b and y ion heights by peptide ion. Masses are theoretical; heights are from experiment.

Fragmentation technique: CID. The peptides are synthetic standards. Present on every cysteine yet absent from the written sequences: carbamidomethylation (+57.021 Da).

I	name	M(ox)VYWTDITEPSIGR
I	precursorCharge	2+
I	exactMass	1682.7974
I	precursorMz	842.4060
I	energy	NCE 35
peak_mz, I, Annotation
1509.6930, 10, b13
1452.6715, 60, b12
1437.7009, 180, y12
1274.6376, 250, y11
1155.5027, 400, b9
1088.5582, 330, y10
1026.4601, 150, b8
987.5106, 200, y9
925.4124, 210, b7
872.4836, 120, y8
812.3284, 90, b6
759.3995, 390, y7
719.3541, 50, y12 2+
697.3014, 70, b5
658.3519, 270, y6
596.2537, 90, b4
529.3093, 1000, y5
432.2565, 10, y4
410.1744, 160, b3
247.1111, 20, b2

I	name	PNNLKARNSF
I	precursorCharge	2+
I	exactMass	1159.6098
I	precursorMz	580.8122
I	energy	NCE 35
peak_mz, I, Annotation
1063.5643, 30, y9
949.5214, 170, y8
908.5061, 40, b8
835.4785, 200, y7
794.4631, 110, b7
722.3944, 530, y6
638.3621, 180, b6
594.2994, 520, y5
567.3250, 200, b5
532.2858, 1000, y9 2+
523.2623, 310, y4
498.2727, 380, b9 2+
475.2643, 260, y8 2+
454.7567, 160, b8 2+
439.2299, 240, b4
361.7008, 20, y6 2+
326.1459, 220, b3
319.6847, 40, b6 2+
253.1183, 20, y2
212.1030, 150, b2

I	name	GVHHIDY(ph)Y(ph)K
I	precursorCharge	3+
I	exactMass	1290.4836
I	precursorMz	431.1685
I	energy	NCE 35
peak_mz, I, Annotation
861.2831, 50, y5
748.1991, 100, y4
659.3260, 10, b6
633.1721, 110, y3
617.7383, 20, y8 2+
573.1963, 30, b8 2+
568.2041, 1000, y7 2+
544.2991, 40, b5
499.6747, 190, y6 2+
451.6815, 30, b7 2+
390.1425, 160, y2
374.6032, 50, y4 2+
330.1666, 70, b6 2+
317.0897, 10, y3 2+
294.1561, 30, b3
272.6532, 20, b5 2+
216.1111, 40, b4 2+
157.0972, 50, b2
147.1128, 20, y1